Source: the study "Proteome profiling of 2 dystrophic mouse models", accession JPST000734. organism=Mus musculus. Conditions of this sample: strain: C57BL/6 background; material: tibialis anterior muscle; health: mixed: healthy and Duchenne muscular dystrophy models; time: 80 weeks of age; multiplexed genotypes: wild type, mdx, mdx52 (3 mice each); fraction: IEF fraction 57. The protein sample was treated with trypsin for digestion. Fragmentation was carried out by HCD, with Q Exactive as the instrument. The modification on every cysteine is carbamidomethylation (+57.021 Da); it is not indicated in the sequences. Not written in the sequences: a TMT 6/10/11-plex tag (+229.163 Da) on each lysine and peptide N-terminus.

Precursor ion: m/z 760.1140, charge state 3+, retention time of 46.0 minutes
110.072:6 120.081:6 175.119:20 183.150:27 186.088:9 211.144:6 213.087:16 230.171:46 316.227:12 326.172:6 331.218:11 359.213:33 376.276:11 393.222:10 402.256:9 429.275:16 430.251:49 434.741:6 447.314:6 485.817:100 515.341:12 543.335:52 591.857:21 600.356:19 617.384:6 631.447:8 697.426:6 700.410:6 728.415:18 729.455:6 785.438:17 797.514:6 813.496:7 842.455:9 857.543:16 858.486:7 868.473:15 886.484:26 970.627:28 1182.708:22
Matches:
1. EAIGQGTPIPDLPEVKR (prob. 0.99)
Mods: only the fixed ones | Formula: C96[13C]8H174N24[15N]2O30 | Mass error: +4.5 ppm | Matched intensity: 87% | Backbone bonds with an ion: 12 of 16 | Residues whose order the peaks leave open: P8-I9, P10-D11, P13-E14, V15-K16
Peak identities:
110.072 6 ?
120.081 6 ?
175.119 20 y_1
183.150 27 PI-CO internal
186.088 9 GQ internal
211.144 6 PI internal
213.087 16 PD internal
230.171 46 whole tag
316.227 12 y_3^2
326.172 6 IPD internal
331.218 11 a_1
359.213 33 b_1
376.276 11 ?
393.222 10 ?
402.256 9 a_2
429.275 16 y_5^2
430.251 49 b_2
434.741 6 ?
447.314 6 ?
485.817 100 y_6^2
515.341 12 a_3
543.335 52 b_3
591.857 21 y_8^2
600.356 19 b_4
617.384 6 ?
631.447 8 y_3
697.426 6 ?
700.410 6 ?
728.415 18 b_5
729.455 6 ?
785.438 17 b_6
797.514 6 ?
813.496 7 ?
842.455 9 ?
857.543 16 y_5
858.486 7 a_7
868.473 15 b_7-H2O
886.484 26 b_7
970.627 28 y_6
1182.708 22 y_8